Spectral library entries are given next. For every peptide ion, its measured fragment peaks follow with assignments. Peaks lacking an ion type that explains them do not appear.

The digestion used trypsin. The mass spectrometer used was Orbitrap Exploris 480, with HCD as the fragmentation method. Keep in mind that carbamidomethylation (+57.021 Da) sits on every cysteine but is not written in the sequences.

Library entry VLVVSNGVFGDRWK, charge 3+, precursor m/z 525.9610
1264.641|4% "y11"
1165.571|27% "y10"
1148.554|9% "y10-NH3"
1078.545|7% "y9"
964.502|17% "y8"
907.478|7% "y7"
808.410|53% "y6"
791.388|6% "y6-NH3"
682.364|8% "y12^2"
661.344|24% "y5"
632.823|13% "y11^2"
583.294|17% "y10^2"
574.781|4% "y10-NH3^2"
489.294|12% "y3"
404.712|4% "y6^2"
358.171|10% "int VSNG"
312.228|4% "b3"
271.140|3% "int NGV"
259.104|14% "int SNG"
213.160|52% "b2"
202.083|4% "int SN"
199.145|15% "int VV"
187.109|7% "int VS"
185.165|100% "a2"
172.072|4% "int NG"
171.149|38% "int VV-CO"
147.113|11% "y1"
130.087|7% "y1-NH3"
129.102|14% "y1-H2O"
120.081|21% "Imm-F"
P(correct): 99%

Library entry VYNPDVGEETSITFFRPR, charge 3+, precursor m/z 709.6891
1439.738|2% "y12"
1107.594|3% "y9-NH3"
1023.578|2% "y8"
1014.493|9% "y17^2"
932.963|38% "y16^2"
924.451|8% "y16-NH3^2"
923.957|2% "y16-H2O^2"
875.942|100% "y15^2"
867.434|8% "y15-NH3^2"
866.935|4% "y15-H2O^2"
827.414|21% "y14^2"
823.456|4% "y6"
818.904|5% "y14-NH3^2"
806.431|6% "y6-NH3"
769.901|60% "y13^2"
761.394|3% "y13-NH3^2"
760.896|2% "y13-H2O^2"
720.367|44% "y12^2"
711.866|3% "y12-H2O^2 iso1"
711.364|2% "y12-H2O^2"
705.383|2% "y5-NH3"
691.858|6% "y11^2"
584.296|10% "y15^3"
562.815|8% "y9^2"
377.182|7% "b3"
327.129|3% "int NPD"
312.156|4% "int PDV"
278.113|13% "int YN"
272.171|8% "y2"
263.139|28% "b2"
235.144|60% "a2"
213.086|15% "int PD"
212.103|6% "int NP"
187.071|2% "int GE"
185.092|4% "int PD-CO"
175.119|4% "y1"
136.076|65% "Imm-Y"
P(correct): 99%

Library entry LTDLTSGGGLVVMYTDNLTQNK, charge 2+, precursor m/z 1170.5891
1897.934|21% "y18"
1796.891|47% "y17"
1709.859|40% "y16"
1652.834|23% "y15"
1595.818|24% "y14"
1538.779|18% "y13"
1425.708|68% "y12"
1408.689|7% "y12-NH3"
1326.635|100% "y11"
1309.609|10% "y11-NH3"
1227.569|97% "y10"
1210.544|12% "y10-NH3"
1096.526|63% "y9"
1014.547|14% "b11"
996.533|12% "b11-H2O"
933.463|47% "y8"
915.478|19% "b10"
897.469|16% "b10-H2O"
887.489|8% "a10"
832.418|24% "y7"
802.394|27% "b9"
784.382|20% "b9-H2O"
717.390|40% "y6"
603.345|16% "y5"
586.319|9% "y5-NH3"
544.300|16% "b5"
526.287|14% "b5-H2O"
490.262|48% "y4"
473.236|13% "y4-NH3"
443.254|15% "b4"
431.214|15% "int TDLT"
415.255|19% "a4"
389.217|15% "y3"
372.187|24% "y3-NH3"
371.202|10% "y3-H2O"
330.166|86% "b3"
312.155|49% "b3-H2O"
261.156|24% "y2"
215.139|25% "b2"
197.128|15% "b2-H2O"
187.144|12% "a2"
129.102|8% "y1-H2O"
P(correct): 99%

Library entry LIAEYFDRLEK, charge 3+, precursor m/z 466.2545
1170.590|8% "y9"
1099.552|13% "y8"
1082.532|4% "y8-NH3"
970.501|49% "y7"
953.465|9% "y7-NH3"
952.486|3% "y7-H2O"
807.436|51% "y6"
790.414|6% "y6-NH3"
660.371|19% "y5"
642.344|7% "y10^2"
586.300|24% "y9^2 iso1"
585.796|23% "y9^2"
582.269|4% "int YFDR"
550.277|14% "y8^2"
545.342|15% "y4"
541.272|10% "y8-H2O^2"
485.754|26% "y7^2"
364.152|7% "int AEY"
314.174|5% "int IAE"
258.145|7% "y2-H2O"
243.136|4% "int LE"
227.176|15% "b2"
201.087|44% "int AE"
199.181|100% "a2"
185.129|11% "int IA"
173.092|49% "int AE-CO"
157.135|12% "int IA-CO"
147.113|28% "y1"
136.076|70% "Imm-Y"
130.086|17% "y1-NH3"
129.102|22% "y1-H2O"
120.081|18% "Imm-F"
P(correct): 99%

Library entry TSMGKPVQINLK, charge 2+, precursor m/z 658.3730
996.619|12% "y9"
811.503|83% "y7"
598.361|5% "y5-NH3"
564.339|7% "y10^2"
552.315|11% "int PVQIN"
487.326|11% "y4"
374.240|16% "y3"
325.188|16% "int PVQ"
317.163|13% "int MGK"
302.120|8% "b3-H2O"
260.197|12% "y2"
189.087|22% "b2"
161.092|13% "a2"
147.113|45% "y1"
130.086|20% "y1-NH3"
129.102|100% "y1-H2O"
P(correct): 99%